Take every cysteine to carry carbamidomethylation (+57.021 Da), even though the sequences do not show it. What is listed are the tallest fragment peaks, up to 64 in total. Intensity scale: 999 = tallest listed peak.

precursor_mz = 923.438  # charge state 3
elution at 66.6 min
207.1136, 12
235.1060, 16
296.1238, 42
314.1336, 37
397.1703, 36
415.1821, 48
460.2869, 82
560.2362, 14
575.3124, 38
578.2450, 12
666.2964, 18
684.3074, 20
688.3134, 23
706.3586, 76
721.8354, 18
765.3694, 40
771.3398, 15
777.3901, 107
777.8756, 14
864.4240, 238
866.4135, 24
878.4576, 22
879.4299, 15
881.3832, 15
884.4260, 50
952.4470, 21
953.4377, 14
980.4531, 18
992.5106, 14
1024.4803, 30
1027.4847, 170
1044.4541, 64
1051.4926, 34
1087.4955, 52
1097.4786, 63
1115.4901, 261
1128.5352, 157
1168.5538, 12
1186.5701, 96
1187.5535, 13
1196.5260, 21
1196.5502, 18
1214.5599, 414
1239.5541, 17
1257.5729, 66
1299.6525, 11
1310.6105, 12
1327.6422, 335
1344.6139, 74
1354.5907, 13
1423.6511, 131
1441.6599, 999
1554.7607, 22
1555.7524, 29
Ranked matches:
1. YATNPHSLCAVIPSETYSAMDTLAR (99%)
PTMs: only the fixed ones | Theoretical neutral mass: 2767.2946 Da | Intensity explained: 90% | Bonds covered: 17 of 24 | Protein match: Uncharacterized protein (SMACR_04572, A0A8S9A1E0) | Residues the ladder does not order: Y1-A2, T3-H6, T22-R25
Peak assignments: 207.1136 -> a2, 235.1060 -> b2, 296.1238 -> int PSE-H2O, 314.1336 -> int PSE, 415.1821 -> int PSET, 460.2869 -> y4, 575.3124 -> y5, 578.2450 -> int PSETY, 666.2964 -> b6-H2O, 684.3074 -> b6, 706.3586 -> y6, 771.3398 -> b7, 777.3901 -> y7, 777.8756 -> y14++, 864.4240 -> y8, 866.4135 -> b8-H2O, 884.4260 -> b8, 1027.4847 -> y9, 1044.4541 -> b9, 1087.4955 -> a10, 1097.4786 -> b10-H2O, 1115.4901 -> b10, 1128.5352 -> y10, 1186.5701 -> a11, 1196.5260 -> b22-H2O++, 1196.5502 -> b11-H2O, 1214.5599 -> b11, 1239.5541 -> y11-H2O, 1257.5729 -> y11, 1299.6525 -> a12, 1310.6105 -> b12-NH3, 1327.6422 -> b12, 1344.6139 -> y12, 1423.6511 -> y13-H2O, 1441.6599 -> y13

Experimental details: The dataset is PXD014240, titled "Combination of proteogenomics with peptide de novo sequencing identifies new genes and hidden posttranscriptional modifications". The sample is from Sordaria macrospora. The digest was prepared with trypsin.